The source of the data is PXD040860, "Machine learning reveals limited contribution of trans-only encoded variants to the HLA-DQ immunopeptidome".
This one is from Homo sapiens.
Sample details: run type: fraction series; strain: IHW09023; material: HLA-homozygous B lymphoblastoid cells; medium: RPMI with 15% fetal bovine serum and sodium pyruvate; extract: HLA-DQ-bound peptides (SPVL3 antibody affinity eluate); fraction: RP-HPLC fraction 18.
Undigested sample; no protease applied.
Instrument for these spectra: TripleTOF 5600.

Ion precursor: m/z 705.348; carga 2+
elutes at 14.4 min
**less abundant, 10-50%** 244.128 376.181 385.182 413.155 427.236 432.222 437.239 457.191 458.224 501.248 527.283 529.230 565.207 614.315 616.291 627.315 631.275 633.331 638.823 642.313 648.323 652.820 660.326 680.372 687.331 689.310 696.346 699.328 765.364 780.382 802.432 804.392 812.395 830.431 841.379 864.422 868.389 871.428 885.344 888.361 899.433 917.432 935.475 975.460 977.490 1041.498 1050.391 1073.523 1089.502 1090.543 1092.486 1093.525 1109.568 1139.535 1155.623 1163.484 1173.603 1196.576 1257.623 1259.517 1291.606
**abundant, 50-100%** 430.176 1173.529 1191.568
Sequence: VNGGFAVDKSDTIS (confidence 99%)
Modifications: none
Molecular formula: C60H96N16O23
Share of listed intensity explained: 36%
Protein: Excitatory amino acid transporter 3 (SLC1A1, P43005)
Protein's organism: Homo sapiens
Observed mass: 1408.681 Da
Residues the ladder does not order: V1-N2, G4-F5, D8-S10
Annotated peaks: 529.230 -> b(6)-17; 627.315 -> b(7)-18; 633.331 -> y(6)-17; 652.820 -> b(13)^2; 696.346 -> precursor-18^2; 765.364 -> y(7); 864.422 -> y(8); 871.428 -> b(9)-17; 917.432 -> y(9)-18; 935.475 -> y(9); 975.460 -> b(10); 1073.523 -> b(11)-17; 1090.543 -> b(11); 1139.535 -> y(11); 1173.529 -> b(12)-18; 1191.568 -> b(12); 1196.576 -> y(12)